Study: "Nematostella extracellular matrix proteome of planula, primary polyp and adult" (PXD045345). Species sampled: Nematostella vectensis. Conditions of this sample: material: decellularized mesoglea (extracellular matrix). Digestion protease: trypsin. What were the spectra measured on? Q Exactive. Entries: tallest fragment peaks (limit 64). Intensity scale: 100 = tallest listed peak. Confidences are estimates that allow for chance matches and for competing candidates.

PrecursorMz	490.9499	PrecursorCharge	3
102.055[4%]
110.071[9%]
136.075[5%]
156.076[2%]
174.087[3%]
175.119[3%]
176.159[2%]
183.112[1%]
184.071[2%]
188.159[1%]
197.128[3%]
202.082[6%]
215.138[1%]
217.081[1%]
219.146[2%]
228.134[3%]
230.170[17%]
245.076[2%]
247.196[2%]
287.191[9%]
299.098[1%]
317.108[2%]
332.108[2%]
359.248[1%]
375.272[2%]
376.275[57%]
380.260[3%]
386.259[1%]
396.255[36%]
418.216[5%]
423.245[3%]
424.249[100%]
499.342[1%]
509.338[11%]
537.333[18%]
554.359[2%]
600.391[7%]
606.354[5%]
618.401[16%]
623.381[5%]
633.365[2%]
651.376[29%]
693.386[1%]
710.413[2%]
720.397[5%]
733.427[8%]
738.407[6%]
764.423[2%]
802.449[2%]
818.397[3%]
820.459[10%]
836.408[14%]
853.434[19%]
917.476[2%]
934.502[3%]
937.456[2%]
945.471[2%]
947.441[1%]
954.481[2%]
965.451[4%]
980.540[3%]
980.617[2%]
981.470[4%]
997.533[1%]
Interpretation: [TMT6plex]-GHINSDEIK[TMT6plex]
Est. probability: 0.99
Other possibilities: none
Elemental formula: C58[13C]8H109N15[15N]2O20
Calculated mass: 1469.8244 Da
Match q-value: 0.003
Neutral mass: 1469.828 Da
Order not shown by the fragments: E7-I8
What each peak is:
102.055[4%] (Imm-E)
110.071[9%] (Imm-H)
136.075[5%] (n/a)
156.076[2%] (n/a)
174.087[3%] (int(NS-28))
175.119[3%] (n/a)
176.159[2%] (n/a)
183.112[1%] (n/a)
184.071[2%] (int(NS-18))
188.159[1%] (n/a)
197.128[3%] (n/a)
202.082[6%] (int(NS))
215.138[1%] (n/a)
217.081[1%] (int(DE-28))
219.146[2%] (n/a)
228.134[3%] (int(IN))
230.170[17%] (intact tag)
245.076[2%] (int(DE))
247.196[2%] (n/a)
287.191[9%] (b1)
299.098[1%] (int(NSD-18))
317.108[2%] (int(NSD))
332.108[2%] (int(SDE))
359.248[1%] (y1-17)
375.272[2%] (n/a)
376.275[57%] (y1)
380.260[3%] (n/a)
386.259[1%] (n/a)
396.255[36%] (a2)
418.216[5%] (b6-18^2+)
423.245[3%] (n/a)
424.249[100%] (b2)
499.342[1%] (n/a)
509.338[11%] (a3)
537.333[18%] (b3)
554.359[2%] (n/a)
600.391[7%] (y3-18)
606.354[5%] (n/a)
618.401[16%] (y3)
623.381[5%] (a4)
633.365[2%] (b4-18)
651.376[29%] (b4)
693.386[1%] (n/a)
710.413[2%] (a5)
720.397[5%] (b5-18)
733.427[8%] (y4)
738.407[6%] (b5)
764.423[2%] (n/a)
802.449[2%] (y5-18)
818.397[3%] (n/a)
820.459[10%] (y5)
836.408[14%] (b6-17)
853.434[19%] (b6)
917.476[2%] (y6-17)
934.502[3%] (y6)
937.456[2%] (n/a)
945.471[2%] (n/a)
947.441[1%] (n/a)
954.481[2%] (n/a)
965.451[4%] (b7-17)
980.540[3%] (n/a)
980.617[2%] (n/a)
981.470[4%] (n/a)
997.533[1%] (n/a)